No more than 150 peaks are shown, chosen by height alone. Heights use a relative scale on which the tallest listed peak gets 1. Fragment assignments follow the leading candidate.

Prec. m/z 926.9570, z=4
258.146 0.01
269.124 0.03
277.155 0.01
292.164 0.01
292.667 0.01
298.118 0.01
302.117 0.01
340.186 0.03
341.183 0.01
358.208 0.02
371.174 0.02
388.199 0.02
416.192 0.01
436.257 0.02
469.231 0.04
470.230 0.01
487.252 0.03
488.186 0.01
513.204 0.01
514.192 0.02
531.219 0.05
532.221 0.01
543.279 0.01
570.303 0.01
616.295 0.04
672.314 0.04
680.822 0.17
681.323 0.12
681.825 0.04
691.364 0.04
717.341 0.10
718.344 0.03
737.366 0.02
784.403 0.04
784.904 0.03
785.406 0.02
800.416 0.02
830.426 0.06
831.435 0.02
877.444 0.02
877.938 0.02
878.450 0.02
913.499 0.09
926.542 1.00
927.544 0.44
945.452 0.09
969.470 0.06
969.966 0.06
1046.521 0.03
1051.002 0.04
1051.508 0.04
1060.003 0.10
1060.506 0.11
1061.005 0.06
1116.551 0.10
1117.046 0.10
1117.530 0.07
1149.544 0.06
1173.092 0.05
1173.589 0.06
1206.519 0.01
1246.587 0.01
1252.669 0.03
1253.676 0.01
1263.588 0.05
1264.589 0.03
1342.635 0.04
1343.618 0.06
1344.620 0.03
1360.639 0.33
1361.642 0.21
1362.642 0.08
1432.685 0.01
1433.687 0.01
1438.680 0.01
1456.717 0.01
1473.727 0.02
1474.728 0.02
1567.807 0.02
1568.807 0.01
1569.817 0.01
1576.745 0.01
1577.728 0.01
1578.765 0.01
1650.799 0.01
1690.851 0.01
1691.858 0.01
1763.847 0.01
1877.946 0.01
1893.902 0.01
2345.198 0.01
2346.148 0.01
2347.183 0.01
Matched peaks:
ion	m/z
b2	258.15
int PNG	269.12
int YI	277.16
int IPE	340.19
y3-NH3	341.18
y3	358.21
int PNGF	416.19
int PEIE	469.23
int PEIE isotope	470.23
y4	487.25
int PNGFD	531.22
int PNGFD isotope	532.22
b10^2	570.30
y5	616.30
y12-NH3^2	672.31
y12^2	680.82
y12^2 isotope	681.32
y12^2 2nd isotope	681.83
b12^2	691.36
y6	717.34
y6 isotope	718.34
y13^2	737.37
b13^2	784.40
b13^2 isotope	784.90
b13^2 2nd isotope	785.41
b7	800.42
y7	830.43
y7 isotope	831.44
b14^2	877.44
b14^2 isotope	877.94
b8	913.50
y8	945.45
b16-H2O^2	969.47
b16-H2O^2 isotope	969.97
b17-H2O^2	1051.00
b17-H2O^2 isotope	1051.51
b17^2	1060.00
b17^2 isotope	1060.51
b17^2 2nd isotope	1061.01
b18^2	1116.55
b18^2 isotope	1117.05
y10	1149.54
b19^2	1173.09
b19^2 isotope	1173.59
b11	1252.67
b11 isotope	1253.68
y11	1263.59
y11 isotope	1264.59
y12-H2O	1342.64
y12-NH3	1343.62
y12-NH3 isotope	1344.62
y12	1360.64
y12 isotope	1361.64
y12 2nd isotope	1362.64
y13	1473.73
y13 isotope	1474.73
b13	1567.81
b13 isotope	1568.81
b13 2nd isotope	1569.82
Proposed peptides:
1. KELKEGDIPEIEWWDSYIIPNGFDLTEENPK, 0.99
PTMs: none
Error: +1.5 ppm
Share of listed intensity explained: 63%
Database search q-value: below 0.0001
Precursor neutral mass: 3703.799 Da
Residues the ladder does not order: K1-E2, L3-D7, P9-E10, D15-Y17, G22-F23, N29-K31

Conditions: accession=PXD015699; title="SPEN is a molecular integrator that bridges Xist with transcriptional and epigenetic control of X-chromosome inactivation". The material is from Mus musculus. Experimental condition: material: nuclear extract; extract: GFP-trap immunoprecipitate. Protease used: trypsin. Fragmentation by HCD; spectra measured on Q Exactive HF-X.